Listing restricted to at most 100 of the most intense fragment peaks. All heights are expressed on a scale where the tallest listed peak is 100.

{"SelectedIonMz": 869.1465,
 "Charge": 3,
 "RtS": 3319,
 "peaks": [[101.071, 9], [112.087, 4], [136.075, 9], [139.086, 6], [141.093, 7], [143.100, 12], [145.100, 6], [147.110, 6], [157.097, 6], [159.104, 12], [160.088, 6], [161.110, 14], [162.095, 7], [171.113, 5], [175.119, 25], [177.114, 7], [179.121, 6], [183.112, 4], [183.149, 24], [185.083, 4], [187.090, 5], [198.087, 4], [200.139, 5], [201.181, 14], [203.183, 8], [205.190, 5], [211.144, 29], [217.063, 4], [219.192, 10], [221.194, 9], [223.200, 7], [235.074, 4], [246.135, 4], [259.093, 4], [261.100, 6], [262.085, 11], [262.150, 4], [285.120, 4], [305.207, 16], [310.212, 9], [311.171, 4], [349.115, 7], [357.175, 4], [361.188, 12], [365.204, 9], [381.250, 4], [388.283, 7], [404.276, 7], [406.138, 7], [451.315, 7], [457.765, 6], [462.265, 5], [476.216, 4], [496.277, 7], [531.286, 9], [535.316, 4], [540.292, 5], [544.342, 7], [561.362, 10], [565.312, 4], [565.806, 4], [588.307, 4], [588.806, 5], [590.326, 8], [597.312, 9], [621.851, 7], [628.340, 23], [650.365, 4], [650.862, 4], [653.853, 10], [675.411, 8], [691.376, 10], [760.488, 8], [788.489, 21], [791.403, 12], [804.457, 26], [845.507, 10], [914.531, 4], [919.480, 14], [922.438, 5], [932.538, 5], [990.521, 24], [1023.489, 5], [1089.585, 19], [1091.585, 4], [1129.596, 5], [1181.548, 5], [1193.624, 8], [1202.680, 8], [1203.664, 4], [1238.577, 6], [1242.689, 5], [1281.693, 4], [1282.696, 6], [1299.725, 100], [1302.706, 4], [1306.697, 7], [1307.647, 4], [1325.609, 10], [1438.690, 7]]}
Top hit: K(itraq8)QGGLGSM(ox)NIPLVADLTQSISR
Confidence in the match: firm
Mods: an iTRAQ 8-plex tag on K1 and oxidation on M8 | Precursor error: -1.3 ppm | Cleavages seen: 18 of 21 | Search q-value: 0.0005 | Taxon: Ctenopharyngodon idella | Residues whose order the peaks leave open: K1-Q2, S19-I20
Assignments:
  175.119 y1
  262.150 y2
  462.265 y4
  590.326 y5
  691.376 y6
  804.457 y7
  919.480 y8
  990.521 y9
  1089.585 y10
  1202.680 y11
  1299.725 y12
  650.365 y12²⁺
  561.362 b2
  675.411 b4
  788.489 b5
  845.507 b6
  932.538 b7
  540.292 b8²⁺
  1193.624 b9
  597.312 b9²⁺
  1306.697 b10
  653.853 b10²⁺
  1281.693 y12-H2O
  1282.696 y12-NH3
  544.342 b2-NH3
  914.531 b7-H2O
  457.765 b7-H2O²⁺
  531.286 b8-H2O²⁺
  588.307 b9-H2O²⁺
  588.806 b9-NH3²⁺
  171.113 int. GL
  183.149 int. IP-CO
  211.144 int. IP
  217.063 int. SM(ox)-H2O
  235.074 int. SM(ox)
  262.085 int. M(ox)N
  310.212 int. PLV
  349.115 int. SM(ox)N
  381.250 int. PLVA
  406.138 int. GSM(ox)N
  496.277 int. PLVAD
  101.071 immonium Q
  112.087 immonium R-NH3
  650.862 y12²⁺ M+1

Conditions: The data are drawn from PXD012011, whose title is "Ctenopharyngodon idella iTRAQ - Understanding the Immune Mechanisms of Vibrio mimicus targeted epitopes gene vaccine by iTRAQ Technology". The specimen is from Ctenopharyngodon idella. Proteolytic enzyme: trypsin. Instrument | Q Exactive.